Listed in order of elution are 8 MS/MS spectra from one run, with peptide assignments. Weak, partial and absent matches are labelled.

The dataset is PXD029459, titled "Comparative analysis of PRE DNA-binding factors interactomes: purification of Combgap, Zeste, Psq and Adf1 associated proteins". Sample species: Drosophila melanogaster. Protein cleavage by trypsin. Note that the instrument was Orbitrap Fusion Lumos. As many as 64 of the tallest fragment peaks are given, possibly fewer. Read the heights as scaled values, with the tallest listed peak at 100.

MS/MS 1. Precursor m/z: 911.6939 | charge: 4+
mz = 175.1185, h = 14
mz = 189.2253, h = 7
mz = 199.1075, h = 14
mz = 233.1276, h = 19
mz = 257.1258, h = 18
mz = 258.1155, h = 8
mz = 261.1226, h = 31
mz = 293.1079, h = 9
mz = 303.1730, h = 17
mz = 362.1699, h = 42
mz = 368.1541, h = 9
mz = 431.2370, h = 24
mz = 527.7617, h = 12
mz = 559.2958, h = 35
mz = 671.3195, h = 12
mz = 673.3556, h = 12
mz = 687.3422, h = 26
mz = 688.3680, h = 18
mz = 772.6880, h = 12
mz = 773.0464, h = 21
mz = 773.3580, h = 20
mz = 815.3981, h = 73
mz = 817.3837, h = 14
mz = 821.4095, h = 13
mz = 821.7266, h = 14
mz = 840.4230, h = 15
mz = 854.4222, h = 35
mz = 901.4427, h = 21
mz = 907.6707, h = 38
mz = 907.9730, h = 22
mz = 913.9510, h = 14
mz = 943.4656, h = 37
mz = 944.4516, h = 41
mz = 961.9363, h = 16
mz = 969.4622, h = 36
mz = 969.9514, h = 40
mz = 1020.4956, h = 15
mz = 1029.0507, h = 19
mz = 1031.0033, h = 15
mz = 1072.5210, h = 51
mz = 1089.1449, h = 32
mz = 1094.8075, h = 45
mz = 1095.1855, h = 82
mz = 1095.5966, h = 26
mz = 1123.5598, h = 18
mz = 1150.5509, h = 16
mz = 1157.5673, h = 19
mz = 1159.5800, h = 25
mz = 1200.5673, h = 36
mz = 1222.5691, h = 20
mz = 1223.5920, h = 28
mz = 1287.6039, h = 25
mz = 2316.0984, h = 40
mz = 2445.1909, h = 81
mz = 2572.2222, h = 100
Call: YPTPIQRPNNYPQHPQQQQQQQQ(+0.98)QQQQQR
ID confidence: 50%
Close rivals: YPTPIQRPNNYPQHPQQQQQQQ(+0.98)QQQQQQR (40%); other (10%)
The peaks do not settle the modification site.
Peak identities (best match): 175.1185 = y1, 303.1730 = y2, 431.2370 = y3, 559.2958 = y4, 687.3422 = y5, 815.3981 = y6, 944.4516 = y7, 1072.5210 = y8, 1200.5673 = y9, 969.4622 = y15++, 1150.5509 = y18++, 821.7266 = y19+++, 261.1226 = b2, 362.1699 = b3, 2316.0984 = b19, 2572.2222 = b21, 233.1276 = a2, 199.1075 = internal PT, 257.1258 = internal QQ

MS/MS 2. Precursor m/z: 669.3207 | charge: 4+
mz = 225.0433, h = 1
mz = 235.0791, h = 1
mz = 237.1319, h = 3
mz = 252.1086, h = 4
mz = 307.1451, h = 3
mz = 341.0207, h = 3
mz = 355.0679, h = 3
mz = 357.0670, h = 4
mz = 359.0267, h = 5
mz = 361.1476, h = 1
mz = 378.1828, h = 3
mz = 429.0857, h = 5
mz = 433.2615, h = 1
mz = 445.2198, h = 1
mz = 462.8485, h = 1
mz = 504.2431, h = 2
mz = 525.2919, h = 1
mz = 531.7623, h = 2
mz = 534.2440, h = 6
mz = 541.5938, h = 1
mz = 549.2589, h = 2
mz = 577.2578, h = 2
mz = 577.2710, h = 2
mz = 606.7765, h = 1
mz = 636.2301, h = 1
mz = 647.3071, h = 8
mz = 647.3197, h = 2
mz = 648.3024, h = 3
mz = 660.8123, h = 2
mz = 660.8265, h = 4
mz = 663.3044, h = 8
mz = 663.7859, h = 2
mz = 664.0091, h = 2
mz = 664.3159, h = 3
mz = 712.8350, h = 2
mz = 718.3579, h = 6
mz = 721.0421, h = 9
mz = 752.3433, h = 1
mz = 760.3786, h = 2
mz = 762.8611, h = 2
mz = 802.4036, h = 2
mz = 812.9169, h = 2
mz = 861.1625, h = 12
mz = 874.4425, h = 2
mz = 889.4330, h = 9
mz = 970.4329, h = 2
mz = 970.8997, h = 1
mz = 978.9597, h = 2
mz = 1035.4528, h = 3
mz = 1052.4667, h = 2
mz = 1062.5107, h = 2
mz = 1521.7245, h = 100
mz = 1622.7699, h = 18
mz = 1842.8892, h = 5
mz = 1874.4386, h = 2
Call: NHPGQIANGYTPVLDC(+57.02)HTAHIAC(+57.02)K
ID confidence: 99%
Close rivals: none close
Elemental formula: C114H176N36O35S2
Error: -0.1 ppm
Share of listed intensity explained: 66%
Order not shown by the fragments: N1-H2, P3-Q5, C16-I21, C23-K24
Peak identities: 307.1451 = y2, 378.1828 = y3, 549.2589 = y9++, 606.7765 = y10++, 663.3044 = y11++, 712.8350 = y12++, 1521.7245 = y13, 1622.7699 = y14, 541.5938 = y14+++, 1842.8892 = y16, 978.9597 = y17++, 252.1086 = b2, 534.2440 = b5, 647.3197 = b6, 718.3579 = b7, 889.4330 = b9, 445.2198 = b9++, 577.2710 = b11++, 361.1476 = y3-NH3, 970.4329 = y17-NH3++, 1062.5107 = y19-NH3++, 235.0791 = b2-NH3, 1035.4528 = b10-NH3

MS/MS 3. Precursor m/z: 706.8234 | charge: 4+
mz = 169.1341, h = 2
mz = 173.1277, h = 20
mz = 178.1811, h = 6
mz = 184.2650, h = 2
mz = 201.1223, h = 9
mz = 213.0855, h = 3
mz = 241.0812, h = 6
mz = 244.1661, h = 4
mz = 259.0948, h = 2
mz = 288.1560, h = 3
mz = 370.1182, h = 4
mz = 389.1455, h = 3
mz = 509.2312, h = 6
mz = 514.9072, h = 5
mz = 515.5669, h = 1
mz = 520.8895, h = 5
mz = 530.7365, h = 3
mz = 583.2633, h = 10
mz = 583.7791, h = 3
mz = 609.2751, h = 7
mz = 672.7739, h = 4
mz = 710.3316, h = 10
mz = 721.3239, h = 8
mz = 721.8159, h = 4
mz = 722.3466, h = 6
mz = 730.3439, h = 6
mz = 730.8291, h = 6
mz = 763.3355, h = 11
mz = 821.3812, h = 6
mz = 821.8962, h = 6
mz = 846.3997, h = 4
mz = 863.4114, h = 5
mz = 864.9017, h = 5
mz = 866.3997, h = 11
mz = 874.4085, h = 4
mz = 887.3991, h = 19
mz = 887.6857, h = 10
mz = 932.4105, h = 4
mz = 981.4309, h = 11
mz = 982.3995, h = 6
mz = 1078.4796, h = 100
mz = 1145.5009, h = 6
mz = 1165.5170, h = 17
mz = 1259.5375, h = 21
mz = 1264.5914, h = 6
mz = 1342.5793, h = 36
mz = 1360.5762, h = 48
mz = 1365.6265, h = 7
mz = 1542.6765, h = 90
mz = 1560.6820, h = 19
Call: NNHHGHN(+0.98)GYLNTVTVSPDGSLC(+57.02)TSGGK
ID confidence: 60%
Close rivals: N(+0.98)NHHGHNGYLNTVTVSPDGSLC(+57.02)TSGGK (10%); NN(+0.98)HHGHNGYLNTVTVSPDGSLC(+57.02)TSGGK (10%); other (20%)
The peaks do not settle the modification site.
Peak identities (best match): 609.2751 = y6, 722.3466 = y7, 866.3997 = y9, 981.4309 = y10, 1078.4796 = y11, 1165.5170 = y12, 583.2633 = y12++, 1264.5914 = y13, 1365.6265 = y14, 1145.5009 = b10, 1259.5375 = b11, 1360.5762 = b12, 1560.6820 = b14, 530.7365 = y11-H2O++, 1342.5793 = b12-H2O, 721.3239 = b13-H2O++, 721.8159 = b13-NH3++, 1542.6765 = b14-H2O, 821.3812 = b15-H2O++, 864.9017 = b16-H2O++, 173.1277 = internal TV-CO, 201.1223 = internal TV, 213.0855 = internal PD, 288.1560 = internal TVS

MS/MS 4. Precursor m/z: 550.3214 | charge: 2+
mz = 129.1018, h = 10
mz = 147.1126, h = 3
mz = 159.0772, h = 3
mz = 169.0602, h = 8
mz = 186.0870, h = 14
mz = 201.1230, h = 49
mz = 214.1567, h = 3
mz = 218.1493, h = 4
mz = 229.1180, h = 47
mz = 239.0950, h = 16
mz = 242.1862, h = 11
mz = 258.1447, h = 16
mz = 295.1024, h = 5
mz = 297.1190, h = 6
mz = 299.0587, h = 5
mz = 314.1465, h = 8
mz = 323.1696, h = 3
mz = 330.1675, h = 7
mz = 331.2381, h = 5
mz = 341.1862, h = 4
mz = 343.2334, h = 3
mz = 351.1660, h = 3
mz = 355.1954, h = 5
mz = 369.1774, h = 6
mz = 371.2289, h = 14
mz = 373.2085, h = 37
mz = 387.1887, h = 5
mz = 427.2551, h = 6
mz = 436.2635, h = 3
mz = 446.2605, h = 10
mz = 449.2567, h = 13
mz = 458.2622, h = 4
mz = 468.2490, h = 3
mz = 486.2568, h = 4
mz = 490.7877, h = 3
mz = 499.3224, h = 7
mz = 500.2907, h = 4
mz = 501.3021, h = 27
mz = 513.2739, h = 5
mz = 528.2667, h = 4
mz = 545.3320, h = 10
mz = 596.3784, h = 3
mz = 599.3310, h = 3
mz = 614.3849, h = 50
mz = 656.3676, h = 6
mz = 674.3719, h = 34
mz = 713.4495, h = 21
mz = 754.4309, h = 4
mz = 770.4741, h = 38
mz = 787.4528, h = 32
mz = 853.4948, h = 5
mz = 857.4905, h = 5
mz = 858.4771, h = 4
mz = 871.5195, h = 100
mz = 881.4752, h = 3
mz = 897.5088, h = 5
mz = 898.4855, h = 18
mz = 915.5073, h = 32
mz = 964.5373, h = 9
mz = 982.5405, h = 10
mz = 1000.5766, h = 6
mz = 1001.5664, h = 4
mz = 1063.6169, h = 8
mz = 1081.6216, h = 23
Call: VETGVLKPGTV
ID confidence: 99%
Close rivals: none close
Elemental formula: C49H86N12O16
Error: -0.2 ppm
Share of listed intensity explained: 59%
Order not shown by the fragments: P8-T10
Peak identities: 373.2085 = y4, 501.3021 = y5, 614.3849 = y6, 713.4495 = y7, 770.4741 = y8, 871.5195 = y9, 436.2635 = y9++, 1000.5766 = y10, 229.1180 = b2, 330.1675 = b3, 387.1887 = b4, 486.2568 = b5, 599.3310 = b6, 982.5405 = b10, 258.1447 = y3-H2O, 355.1954 = y4-H2O, 596.3784 = y6-H2O, 427.2551 = y9-H2O++, 369.1774 = b4-H2O, 468.2490 = b5-H2O, 964.5373 = b10-H2O, 201.1230 = a2, 458.2622 = a5, 159.0772 = internal TG, 242.1862 = internal LK, 371.2289 = internal TGVL

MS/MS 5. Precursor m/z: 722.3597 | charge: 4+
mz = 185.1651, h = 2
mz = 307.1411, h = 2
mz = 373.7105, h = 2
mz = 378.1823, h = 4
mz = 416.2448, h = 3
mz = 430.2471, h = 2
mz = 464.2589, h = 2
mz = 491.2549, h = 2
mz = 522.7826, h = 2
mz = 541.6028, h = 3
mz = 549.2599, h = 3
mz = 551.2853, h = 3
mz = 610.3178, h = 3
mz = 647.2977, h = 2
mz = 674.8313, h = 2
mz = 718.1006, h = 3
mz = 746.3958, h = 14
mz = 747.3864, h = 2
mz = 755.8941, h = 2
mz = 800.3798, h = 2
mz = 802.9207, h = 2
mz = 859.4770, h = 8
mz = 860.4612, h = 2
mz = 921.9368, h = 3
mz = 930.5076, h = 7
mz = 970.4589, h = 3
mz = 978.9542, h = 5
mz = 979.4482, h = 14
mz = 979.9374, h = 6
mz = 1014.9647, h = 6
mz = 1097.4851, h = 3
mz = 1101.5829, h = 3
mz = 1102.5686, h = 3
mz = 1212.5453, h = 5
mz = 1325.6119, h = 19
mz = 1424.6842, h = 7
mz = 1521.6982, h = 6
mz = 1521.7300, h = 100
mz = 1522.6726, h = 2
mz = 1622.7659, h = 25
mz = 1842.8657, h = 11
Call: VLNHPGQIANGYTPVLDC(+57.02)HTAHIAC(+57.02)K
ID confidence: 99%
Close rivals: none close
Elemental formula: C125H196N38O37S2
Error: +1.1 ppm
Share of listed intensity explained: 81%
Order not shown by the fragments: V1-H4, P5-Q7, C18-H22, C25-K26
Peak identities: 307.1411 = y2, 378.1823 = y3, 491.2549 = y4, 1097.4851 = y9, 549.2599 = y9++, 1212.5453 = y10, 1325.6119 = y11, 1424.6842 = y12, 1521.7300 = y13, 1622.7659 = y14, 541.6028 = y14+++, 1842.8657 = y16, 921.9368 = y16++, 978.9542 = y17++, 464.2589 = b4, 746.3958 = b7, 859.4770 = b8, 430.2471 = b8++, 930.5076 = b9, 522.7826 = b10++, 1101.5829 = b11, 551.2853 = b11++, 970.4589 = y17-NH3++, 674.8313 = b13-NH3++, 185.1651 = a2, 718.1006 = prec-NH3++++

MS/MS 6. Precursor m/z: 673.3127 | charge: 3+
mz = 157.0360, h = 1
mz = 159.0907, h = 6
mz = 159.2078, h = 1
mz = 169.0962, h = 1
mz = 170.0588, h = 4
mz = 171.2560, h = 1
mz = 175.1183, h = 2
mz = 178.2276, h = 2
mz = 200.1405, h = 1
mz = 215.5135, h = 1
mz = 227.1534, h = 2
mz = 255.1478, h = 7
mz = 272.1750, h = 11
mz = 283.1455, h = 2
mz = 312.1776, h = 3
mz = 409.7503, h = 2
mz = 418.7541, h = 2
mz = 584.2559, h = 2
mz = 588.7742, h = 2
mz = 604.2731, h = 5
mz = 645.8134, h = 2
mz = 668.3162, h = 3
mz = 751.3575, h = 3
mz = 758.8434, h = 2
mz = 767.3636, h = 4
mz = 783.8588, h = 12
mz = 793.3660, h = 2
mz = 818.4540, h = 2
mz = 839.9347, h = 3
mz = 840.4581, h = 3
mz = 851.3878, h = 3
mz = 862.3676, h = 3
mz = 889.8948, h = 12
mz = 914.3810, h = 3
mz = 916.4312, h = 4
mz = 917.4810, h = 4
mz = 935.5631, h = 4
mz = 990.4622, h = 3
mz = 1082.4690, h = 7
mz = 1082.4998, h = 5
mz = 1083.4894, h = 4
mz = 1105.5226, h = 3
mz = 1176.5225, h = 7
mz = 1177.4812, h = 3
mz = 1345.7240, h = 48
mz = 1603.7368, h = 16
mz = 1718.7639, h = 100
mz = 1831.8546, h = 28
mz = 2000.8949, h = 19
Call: WLDAN(+0.98)QLADKEEYEHR
ID confidence: 65%
Close rivals: WLDANQ(+0.98)LADKEEYEHR (30%)
The peaks do not settle the modification site.
Peak identities (best match): 175.1183 = y1, 312.1776 = y2, 604.2731 = y4, 862.3676 = y6, 990.4622 = y7, 1176.5225 = y9, 588.7742 = y9++, 1603.7368 = y13, 1718.7639 = y14, 1831.8546 = y15, 916.4312 = y15++, 793.3660 = y13-H2O++, 272.1750 = a2, 159.0907 = imm(W)

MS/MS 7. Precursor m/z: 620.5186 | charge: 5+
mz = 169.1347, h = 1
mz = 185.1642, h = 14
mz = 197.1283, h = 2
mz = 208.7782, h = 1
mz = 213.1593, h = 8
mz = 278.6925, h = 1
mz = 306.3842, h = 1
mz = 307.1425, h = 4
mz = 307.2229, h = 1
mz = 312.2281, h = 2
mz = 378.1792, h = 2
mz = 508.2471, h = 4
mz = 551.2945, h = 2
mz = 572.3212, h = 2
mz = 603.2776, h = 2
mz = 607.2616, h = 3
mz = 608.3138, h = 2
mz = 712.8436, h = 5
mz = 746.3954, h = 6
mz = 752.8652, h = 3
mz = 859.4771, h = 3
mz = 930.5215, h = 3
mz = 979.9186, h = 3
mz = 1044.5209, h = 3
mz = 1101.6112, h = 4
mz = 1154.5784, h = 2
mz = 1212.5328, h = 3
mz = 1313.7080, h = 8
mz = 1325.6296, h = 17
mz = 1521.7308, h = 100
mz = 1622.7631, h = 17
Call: VIVLNHPGQIANGYTPVLDC(+57.02)HTAHIAC(+57.02)K
ID confidence: 90%
Close rivals: none close
Elemental formula: C136H216N40O39S2
Error: -0.8 ppm
Share of listed intensity explained: 81%
Order not shown by the fragments: V1-I2, L4-G13, D19-I25, C27-K28
Peak identities: 307.1425 = y2, 378.1792 = y3, 1212.5328 = y10, 1325.6296 = y11, 712.8436 = y12++, 1521.7308 = y13, 1622.7631 = y14, 213.1593 = b2, 312.2281 = b3, 1313.7080 = b13, 752.8652 = y13-NH3++, 185.1642 = a2, 169.1347 = internal PV-CO, 197.1283 = internal PV

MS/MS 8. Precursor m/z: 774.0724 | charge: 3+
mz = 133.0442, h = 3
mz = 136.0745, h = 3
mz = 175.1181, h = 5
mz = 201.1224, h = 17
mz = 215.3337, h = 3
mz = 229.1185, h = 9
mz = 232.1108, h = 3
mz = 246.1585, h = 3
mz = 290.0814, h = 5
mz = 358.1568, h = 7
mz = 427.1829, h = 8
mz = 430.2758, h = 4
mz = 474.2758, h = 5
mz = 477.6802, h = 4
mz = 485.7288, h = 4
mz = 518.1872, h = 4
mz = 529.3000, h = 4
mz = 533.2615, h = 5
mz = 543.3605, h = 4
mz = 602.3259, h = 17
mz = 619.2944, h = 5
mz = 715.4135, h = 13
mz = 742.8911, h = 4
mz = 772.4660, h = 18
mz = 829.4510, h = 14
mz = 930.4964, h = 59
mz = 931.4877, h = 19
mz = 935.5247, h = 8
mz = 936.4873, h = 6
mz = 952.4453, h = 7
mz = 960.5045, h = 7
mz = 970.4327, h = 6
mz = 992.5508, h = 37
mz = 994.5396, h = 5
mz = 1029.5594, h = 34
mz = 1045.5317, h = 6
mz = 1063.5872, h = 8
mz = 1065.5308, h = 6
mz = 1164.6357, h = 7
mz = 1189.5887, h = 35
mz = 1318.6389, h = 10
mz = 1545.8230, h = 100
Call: VLTHC(+57.02)NTGSLATAGYGTALGVVR selected as M+2
ID confidence: 90%
Close rivals: none close
Elemental formula: C99H164N30O32S
Share of listed intensity explained: 20%
Order not shown by the fragments: V1-S9, L10-A11, G16-A18, G20-V22
Peak identities: 175.1181 = y1, 430.2758 = y4, 543.3605 = y5, 772.4660 = y8, 935.5247 = y9, 992.5508 = y10, 1063.5872 = y11, 1164.6357 = y12, 970.4327 = b9, 533.2615 = b10-H2O++, 133.0442 = imm(C(cam)), 136.0745 = imm(Y)